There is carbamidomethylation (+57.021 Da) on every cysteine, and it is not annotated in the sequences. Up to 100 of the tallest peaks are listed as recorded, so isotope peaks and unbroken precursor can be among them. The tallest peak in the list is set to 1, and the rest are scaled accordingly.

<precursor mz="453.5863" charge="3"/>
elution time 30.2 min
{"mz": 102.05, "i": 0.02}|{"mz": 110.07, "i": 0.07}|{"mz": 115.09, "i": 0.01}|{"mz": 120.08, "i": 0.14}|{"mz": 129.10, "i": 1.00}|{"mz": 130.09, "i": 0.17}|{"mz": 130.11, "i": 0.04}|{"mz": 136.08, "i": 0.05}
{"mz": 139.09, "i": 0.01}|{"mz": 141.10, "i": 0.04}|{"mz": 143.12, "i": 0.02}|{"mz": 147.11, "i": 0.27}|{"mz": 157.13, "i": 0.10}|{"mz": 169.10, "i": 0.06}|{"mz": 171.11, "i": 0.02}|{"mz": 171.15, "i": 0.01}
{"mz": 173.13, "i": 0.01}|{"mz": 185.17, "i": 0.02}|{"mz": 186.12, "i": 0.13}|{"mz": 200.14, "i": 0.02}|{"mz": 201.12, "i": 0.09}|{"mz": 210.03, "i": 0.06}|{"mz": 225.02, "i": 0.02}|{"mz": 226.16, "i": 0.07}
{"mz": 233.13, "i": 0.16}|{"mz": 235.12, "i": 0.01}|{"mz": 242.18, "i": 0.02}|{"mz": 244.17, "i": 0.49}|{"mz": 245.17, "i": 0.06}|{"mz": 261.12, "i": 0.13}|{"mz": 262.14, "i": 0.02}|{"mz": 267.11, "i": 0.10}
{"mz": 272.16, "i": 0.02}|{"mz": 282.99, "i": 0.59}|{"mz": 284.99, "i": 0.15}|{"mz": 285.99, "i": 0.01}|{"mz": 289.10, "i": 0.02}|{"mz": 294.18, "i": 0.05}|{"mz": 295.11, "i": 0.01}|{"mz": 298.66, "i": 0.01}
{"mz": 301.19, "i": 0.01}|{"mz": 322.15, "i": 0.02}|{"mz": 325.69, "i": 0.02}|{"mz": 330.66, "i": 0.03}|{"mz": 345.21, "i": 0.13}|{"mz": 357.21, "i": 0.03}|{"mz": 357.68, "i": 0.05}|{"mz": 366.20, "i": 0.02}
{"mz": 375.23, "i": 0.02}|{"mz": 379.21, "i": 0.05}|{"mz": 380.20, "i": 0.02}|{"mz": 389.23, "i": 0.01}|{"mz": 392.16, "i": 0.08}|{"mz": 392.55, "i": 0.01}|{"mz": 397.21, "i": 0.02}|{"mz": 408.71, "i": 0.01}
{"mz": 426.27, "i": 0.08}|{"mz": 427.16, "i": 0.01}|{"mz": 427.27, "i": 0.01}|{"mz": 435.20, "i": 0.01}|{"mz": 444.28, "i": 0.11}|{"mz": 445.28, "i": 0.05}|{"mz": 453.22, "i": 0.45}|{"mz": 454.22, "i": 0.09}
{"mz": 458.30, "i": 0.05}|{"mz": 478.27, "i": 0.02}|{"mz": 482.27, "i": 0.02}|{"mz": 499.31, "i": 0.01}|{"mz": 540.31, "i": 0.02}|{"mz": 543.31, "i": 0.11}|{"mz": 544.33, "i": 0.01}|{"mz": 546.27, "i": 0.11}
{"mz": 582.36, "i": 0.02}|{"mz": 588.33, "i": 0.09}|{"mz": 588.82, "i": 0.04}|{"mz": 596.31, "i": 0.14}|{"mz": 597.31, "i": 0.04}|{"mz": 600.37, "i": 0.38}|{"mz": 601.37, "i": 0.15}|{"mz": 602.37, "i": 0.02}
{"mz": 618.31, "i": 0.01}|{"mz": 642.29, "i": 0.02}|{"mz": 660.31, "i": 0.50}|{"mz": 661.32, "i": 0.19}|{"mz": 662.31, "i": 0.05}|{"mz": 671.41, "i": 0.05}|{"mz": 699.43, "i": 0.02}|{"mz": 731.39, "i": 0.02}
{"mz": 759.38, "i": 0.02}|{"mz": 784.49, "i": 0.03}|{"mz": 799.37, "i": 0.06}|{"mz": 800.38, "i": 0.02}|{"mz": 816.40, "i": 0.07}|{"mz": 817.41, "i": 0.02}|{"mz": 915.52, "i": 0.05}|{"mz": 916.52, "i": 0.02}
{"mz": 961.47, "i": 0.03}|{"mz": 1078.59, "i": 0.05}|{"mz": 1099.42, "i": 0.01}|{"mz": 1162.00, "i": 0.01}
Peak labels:
y1 147.11
y2 244.17
y3 345.21
y4 444.28
y6 600.37
y7 699.43
b4 546.27
b5 660.31
b5(2+) 330.66
b6 759.38
b6(2+) 380.20
b7 816.40
y1-H2O 129.10
y1-NH3 130.09
y2-H2O 226.16
y4-H2O 426.27
y6-H2O 582.36
b4-CH4SO 482.27
b5-CH4SO 596.31
b5-NH3(2+) 322.15
b7-NH3 799.37
a3 389.23
a6 731.39
int. GVVT 357.21
E immonium 102.05
y1-H2O isotope 130.11
y2 isotope 245.17
y4-H2O isotope 427.27
y4 isotope 445.28
b5-CH4SO isotope 597.31
y6 isotope 601.37
b5 isotope 661.32
b5 2nd isotope 662.31
b7-NH3 isotope 800.38
b7 isotope 817.41
Peptide: M(+15.99)RLENVGVVTPK
Estimated confidence: 0.99
Could also be: none found
Molecular formula: C58H103N17O18S | Backbone bonds with an ion: 8 of 11 | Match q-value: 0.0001 | Protein match: NADH-quinone oxidoreductase subunit D (nuoD, Q9ZJW4) | Location: 214-225 | Measured neutral mass: 1357.737 Da | Order not shown by the fragments: M1-E4
Probably co-isolated: GKPYMLKPALDK, 3+, precursor 454.26. Ions: b2 186.12, y2 262.14, y3 375.23, y6 671.41, y7 784.49, y9 1078.59

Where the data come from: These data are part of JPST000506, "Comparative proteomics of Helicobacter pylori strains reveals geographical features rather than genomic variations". Sample details: organism: Helicobacter pylori. Proteolysis: trypsin.